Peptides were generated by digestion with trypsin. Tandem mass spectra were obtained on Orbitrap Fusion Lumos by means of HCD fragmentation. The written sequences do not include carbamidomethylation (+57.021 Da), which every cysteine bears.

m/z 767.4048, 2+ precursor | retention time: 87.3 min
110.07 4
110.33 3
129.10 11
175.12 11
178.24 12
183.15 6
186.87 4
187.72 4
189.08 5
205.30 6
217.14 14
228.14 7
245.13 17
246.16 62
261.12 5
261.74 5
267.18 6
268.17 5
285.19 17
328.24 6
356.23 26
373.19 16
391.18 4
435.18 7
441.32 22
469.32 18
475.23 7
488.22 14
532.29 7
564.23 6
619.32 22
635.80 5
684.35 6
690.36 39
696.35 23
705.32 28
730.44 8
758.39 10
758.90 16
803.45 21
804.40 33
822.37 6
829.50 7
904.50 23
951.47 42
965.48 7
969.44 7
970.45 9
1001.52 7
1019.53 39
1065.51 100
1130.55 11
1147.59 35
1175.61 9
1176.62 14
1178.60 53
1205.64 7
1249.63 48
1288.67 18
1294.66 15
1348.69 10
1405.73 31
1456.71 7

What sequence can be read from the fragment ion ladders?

The precursor, m/z 767.4048 with charge state 2+, has neutral mass 1532.795 Da.

y series, read from the C-terminus, starting from water plus a proton (19.018):
y1 175.12: +156.10 = R
y2 246.16: +71.04 = A
y4 475.23: +229.07 = a gap that fits D + N (order open)
y6 705.32: +230.09 = a gap that fits E + T, or M + V (order open)
y7 804.40: +99.08 = V
y8 951.47: +147.07 = F
y9 1065.51: +114.04 = N
y10 1178.60: +113.09 = L/I
y11 1249.63: +71.03 = A
y12 1348.69: +99.06 = V
y13 1405.73: +57.04 = G
Intact peptide (MH+) less the final y ion: 128.07 = K

b-ion series, N-terminus onward, starting at 1.007 (a proton):
b? 285.19: +284.18 = a gap that fits K + R (order open)
b? 356.23: +71.04 = A
b? 469.32: +113.09 = L/I
b? 730.44: +261.12 = a gap that fits F + N (order open)
b? 829.50: +99.06 = V
b? 1288.67: +459.17 = an open gap
Gap from the last b ion to MH+ - H2O: 227.12 = a gap that fits A + R, or L/I + N, or Q + V (order open)

Partial sequence: KGVALNFV<gap 230.09><gap 229.07>AR. Each L may be isoleucine.

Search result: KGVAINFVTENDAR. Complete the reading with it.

TE weighs 230.090, for the gap of 230.09.
ND weighs 229.070, for the gap of 229.07.
Whole peptide: calculated 1532.795 Da, measured 1532.795.

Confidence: 99%
Annotated peaks: 175.12 = y1, 228.14 = int(IN), 246.16 = y2, 267.18 = b3-18, 268.17 = b3-17, 285.19 = b3, 328.24 = a4, 356.23 = b4, 441.32 = a5, 469.32 = b5, 475.23 = y4, 705.32 = y6, 730.44 = b7, 758.90 = precursor-17^2, 804.40 = y7, 829.50 = b8, 951.47 = y8, 1065.51 = y9, 1178.60 = y10, 1249.63 = y11, 1288.67 = b12, 1348.69 = y12, 1405.73 = y13
Likely co-fragmented peptide: AAPFQDTLASGTQAR (2+), giving 619.32 = y6, 690.36 = y7, 803.45 = y8, 904.50 = y9, 1019.53 = y10, 1147.59 = y11, 1294.66 = y12